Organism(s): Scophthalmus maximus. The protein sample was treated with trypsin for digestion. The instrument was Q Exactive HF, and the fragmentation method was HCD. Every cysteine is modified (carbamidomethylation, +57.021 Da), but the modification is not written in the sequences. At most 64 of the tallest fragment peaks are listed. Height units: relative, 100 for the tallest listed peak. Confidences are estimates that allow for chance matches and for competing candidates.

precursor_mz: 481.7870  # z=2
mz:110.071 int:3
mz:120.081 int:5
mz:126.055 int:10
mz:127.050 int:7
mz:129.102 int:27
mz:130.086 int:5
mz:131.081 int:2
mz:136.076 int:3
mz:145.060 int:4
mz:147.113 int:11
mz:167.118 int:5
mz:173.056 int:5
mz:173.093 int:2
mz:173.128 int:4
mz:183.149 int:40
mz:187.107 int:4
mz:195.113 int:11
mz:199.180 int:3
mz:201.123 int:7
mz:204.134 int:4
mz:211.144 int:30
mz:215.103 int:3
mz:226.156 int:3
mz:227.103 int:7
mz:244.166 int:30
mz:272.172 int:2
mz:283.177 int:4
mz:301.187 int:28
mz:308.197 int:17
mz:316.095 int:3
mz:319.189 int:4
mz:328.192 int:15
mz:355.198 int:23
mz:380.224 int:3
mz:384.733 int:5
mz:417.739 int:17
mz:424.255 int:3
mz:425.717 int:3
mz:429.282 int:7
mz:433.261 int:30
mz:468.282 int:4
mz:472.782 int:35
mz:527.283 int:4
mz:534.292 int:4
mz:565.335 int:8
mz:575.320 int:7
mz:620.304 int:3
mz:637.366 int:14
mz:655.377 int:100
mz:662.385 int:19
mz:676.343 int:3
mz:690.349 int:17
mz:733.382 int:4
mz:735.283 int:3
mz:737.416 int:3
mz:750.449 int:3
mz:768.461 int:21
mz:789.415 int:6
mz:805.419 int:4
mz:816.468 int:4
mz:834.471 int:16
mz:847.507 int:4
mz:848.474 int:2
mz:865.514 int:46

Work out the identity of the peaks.
147.113 y1, 204.134 y2, 301.187 y3, 429.282 y4, 655.377 y6, 328.192 y6^2, 768.461 y7, 384.733 y7^2, 865.514 y8, 433.261 y8^2, 195.113 b2, 308.197 b3, 534.292 b5, 662.385 b6, 380.224 b7^2, 816.468 b8, 129.102 y1-H2O, 130.086 y1-NH3, 187.107 y2-NH3, 283.177 y3-H2O, 637.366 y6-H2O, 319.189 y6-H2O^2, 750.449 y7-H2O, 847.507 y8-H2O, 424.255 y8-H2O^2, 167.118 a2, 472.782 parent-H2O^2, 183.149 internal PL-CO, 211.144 internal PL, 226.156 internal KP, 227.103 internal PE, 355.198 internal PEK, 468.282 internal LPEK, 565.335 internal PLPEK

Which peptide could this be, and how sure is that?
PPLPEKPGK
Posterior probability: 99%